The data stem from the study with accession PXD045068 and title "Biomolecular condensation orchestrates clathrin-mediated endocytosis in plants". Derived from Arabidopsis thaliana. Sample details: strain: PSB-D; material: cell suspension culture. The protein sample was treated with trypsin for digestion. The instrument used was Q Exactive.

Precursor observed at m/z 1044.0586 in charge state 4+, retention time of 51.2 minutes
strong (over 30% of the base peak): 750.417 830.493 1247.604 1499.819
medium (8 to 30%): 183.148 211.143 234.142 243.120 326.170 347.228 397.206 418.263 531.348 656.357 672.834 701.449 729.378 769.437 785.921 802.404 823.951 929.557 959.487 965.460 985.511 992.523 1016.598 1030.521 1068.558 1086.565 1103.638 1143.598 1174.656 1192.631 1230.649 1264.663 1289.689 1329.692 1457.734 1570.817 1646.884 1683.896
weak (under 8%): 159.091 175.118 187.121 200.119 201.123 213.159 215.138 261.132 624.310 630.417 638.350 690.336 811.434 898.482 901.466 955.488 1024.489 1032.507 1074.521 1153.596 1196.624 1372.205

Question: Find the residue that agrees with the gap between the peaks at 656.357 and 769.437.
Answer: A residue mass of 113.084, that of leucine or isoleucine (L/I), matches the observed gap of 113.080.

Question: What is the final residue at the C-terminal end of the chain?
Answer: The residue is lysine (K).

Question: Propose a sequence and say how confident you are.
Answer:
1. ELGKEVIESFDPLIITQASTINQFPLDASSVEAVLAISK (secure)

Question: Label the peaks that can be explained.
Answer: 183.148 [int(PL-CO)] | 201.123 [y4-NH3++] | 211.143 [int(PL)] | 213.159 [int(VI)] | 215.138 [a2] | 234.142 [y2] | 326.170 [int(DPL)] | 347.228 [y3] | 397.206 [int(PLDA)] | 418.263 [y4] | 531.348 [y5] | 624.310 [b11++] | 630.417 [y6] | 638.350 [b6-H2O] | 656.357 [b6] | 672.834 [b12++] | 701.449 [y7] | 729.378 [b13++] | 750.417 [y15++] | 769.437 [b7] | 785.921 [b14++] | 823.951 [y16++] | 830.493 [y8] | 898.482 [b8] | 929.557 [y9] | 985.511 [b9] | 992.523 [b18++] | 1016.598 [y10] | 1086.565 [b20++] | 1103.638 [y11] | 1174.656 [y12] | 1247.604 [b11] | 1289.689 [y13] | 1457.734 [b13] | 1499.819 [y15] | 1570.817 [b14] | 1646.884 [y16] | 1683.896 [b15]

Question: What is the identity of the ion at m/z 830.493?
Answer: The peak at m/z 830.493 belongs to y8, i.e. the last 8 residues (EAVLAISK), charge 1+.